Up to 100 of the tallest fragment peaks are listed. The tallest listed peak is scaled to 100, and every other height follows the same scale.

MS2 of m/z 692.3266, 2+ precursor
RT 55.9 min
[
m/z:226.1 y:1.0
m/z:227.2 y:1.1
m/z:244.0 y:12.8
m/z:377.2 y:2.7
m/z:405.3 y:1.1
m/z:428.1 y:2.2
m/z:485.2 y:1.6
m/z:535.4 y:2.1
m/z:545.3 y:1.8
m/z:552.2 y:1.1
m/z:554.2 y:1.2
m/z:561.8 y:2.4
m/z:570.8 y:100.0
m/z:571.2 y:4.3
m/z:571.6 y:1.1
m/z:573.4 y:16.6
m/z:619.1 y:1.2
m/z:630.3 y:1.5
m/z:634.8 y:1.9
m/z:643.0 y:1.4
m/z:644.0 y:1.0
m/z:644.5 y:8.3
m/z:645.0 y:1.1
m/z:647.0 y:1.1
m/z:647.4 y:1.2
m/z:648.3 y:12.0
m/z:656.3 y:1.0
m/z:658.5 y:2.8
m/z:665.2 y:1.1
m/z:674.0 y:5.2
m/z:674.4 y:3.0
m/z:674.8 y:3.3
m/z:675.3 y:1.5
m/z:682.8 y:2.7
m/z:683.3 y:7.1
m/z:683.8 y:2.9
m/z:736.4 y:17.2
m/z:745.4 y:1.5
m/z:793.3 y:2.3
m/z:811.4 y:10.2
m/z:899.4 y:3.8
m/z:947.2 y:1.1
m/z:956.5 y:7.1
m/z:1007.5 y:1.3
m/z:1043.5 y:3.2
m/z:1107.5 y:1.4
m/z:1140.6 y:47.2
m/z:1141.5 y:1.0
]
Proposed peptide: DQPSGYYPVTTR, 99%
Mods: none | Elemental formula: C61H90N16O21 | Matched intensity: 80% | Bonds covered: 7 of 11 | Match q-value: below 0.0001 | Protein match: VCBS repeat-containing protein (AB1Y20_021665, A0AB34JKC1) | Position in protein: 1150-1161 | Precursor neutral mass: 1382.639 Da
Peaks accounted for: 244.0 (b2); 377.2 (y3); 428.1 (b4); 561.8 (y10-H2O 2+); 570.8 (y10 2+); 573.4 (y5); 648.3 (b6); 683.3 (prec-H2O 2+); 736.4 (y6); 793.3 (b7-H2O); 811.4 (b7); 899.4 (y7); 956.5 (y8); 1043.5 (y9); 1140.6 (y10); 1141.5 (y10 M+1)

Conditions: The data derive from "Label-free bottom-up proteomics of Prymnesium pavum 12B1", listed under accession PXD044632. Organism: Prymnesium parvum. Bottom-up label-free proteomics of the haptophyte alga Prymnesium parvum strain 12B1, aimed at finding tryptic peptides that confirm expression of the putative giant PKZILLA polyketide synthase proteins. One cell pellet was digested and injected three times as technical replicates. Enzyme used for proteolysis: trypsin. Mass spectrometer Orbitrap Fusion, fragmentation CID. Fragment tolerance: 0.5 m/z.